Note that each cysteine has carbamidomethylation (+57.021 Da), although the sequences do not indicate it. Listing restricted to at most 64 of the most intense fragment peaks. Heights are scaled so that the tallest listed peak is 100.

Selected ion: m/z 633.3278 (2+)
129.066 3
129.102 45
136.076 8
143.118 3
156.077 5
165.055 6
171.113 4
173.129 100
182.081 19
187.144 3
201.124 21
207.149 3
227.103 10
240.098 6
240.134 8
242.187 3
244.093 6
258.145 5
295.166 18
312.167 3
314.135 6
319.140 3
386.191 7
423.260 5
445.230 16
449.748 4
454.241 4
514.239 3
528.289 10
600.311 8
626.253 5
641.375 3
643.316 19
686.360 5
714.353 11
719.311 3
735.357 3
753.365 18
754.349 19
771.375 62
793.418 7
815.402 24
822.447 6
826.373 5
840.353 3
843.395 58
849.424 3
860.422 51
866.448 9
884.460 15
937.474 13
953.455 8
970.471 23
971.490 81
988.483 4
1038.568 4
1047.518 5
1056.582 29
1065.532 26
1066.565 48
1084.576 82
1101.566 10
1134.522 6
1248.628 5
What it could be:
  SLQDRNEKLY (confidence 0.99)
Mass error: -0.1 ppm | Backbone bonds with an ion: 8 of 9 | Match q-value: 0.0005 | Protein: Malic enzyme (men-1, Q9U296) | Position in protein: 113-122 | Observed mass: 1264.641 Da | Residues the ladder does not order: S1-L2
Assignments: imm. Y (136.076), a(2) (173.129), y(1) (182.081), b(2) (201.124), EK-18 internal (240.134), KL internal (242.187), QD internal (244.093), EK internal (258.145), y(2) (295.166), y(3) (423.260), QDRN internal (514.239), RNEK internal (528.289), b(5) (600.311), a(6) (686.360), b(6) (714.353), a(7) (815.402), y(6) (822.447), b(7)-17 (826.373), b(7) (843.395), y(7) (937.474), b(8) (971.490), y(8)-18 (1047.518), a(9) (1056.582), y(8) (1065.532), b(9)-18 (1066.565), b(9) (1084.576)

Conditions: Derived from Caenorhabditis elegans. Experimental condition: strain: syp-4::ha(ie29); gfp::cosa-1(meIs8); genotype: HA-tagged SYP-4, GFP-tagged COSA-1; material: meiotic nuclei from germline; time: young adult (48 hours after L1); medium: peptone-enriched nematode growth medium with E. coli OP50; treatment: bait: anti-HA antibody (SYP-4::HA); extract: anti-HA immunoprecipitation, in-gel digestion. Peptides were generated by digestion with chymotrypsin.